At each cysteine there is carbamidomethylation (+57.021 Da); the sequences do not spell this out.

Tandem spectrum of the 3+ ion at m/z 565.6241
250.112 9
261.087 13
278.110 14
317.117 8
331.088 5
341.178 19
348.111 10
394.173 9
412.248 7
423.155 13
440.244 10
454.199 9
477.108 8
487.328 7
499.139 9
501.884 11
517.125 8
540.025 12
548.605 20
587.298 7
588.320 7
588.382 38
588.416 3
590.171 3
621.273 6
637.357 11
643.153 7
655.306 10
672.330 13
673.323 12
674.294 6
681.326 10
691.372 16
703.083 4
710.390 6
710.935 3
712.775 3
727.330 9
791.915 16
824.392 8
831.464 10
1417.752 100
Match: NYSGLTVEQDTALRK (confidence 80%)
Measured neutral mass: 1693.850 Da
Ion assignments: 487.33 [y4] | 588.38 [y5] | 831.46 [y7] | 637.36 [y11(2+)] | 1417.75 [y13] | 278.11 [b2] | 261.09 [b2-NH3] | 348.11 [b3-NH3] | 250.11 [a2]

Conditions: Peptides were produced with trypsin as the protease.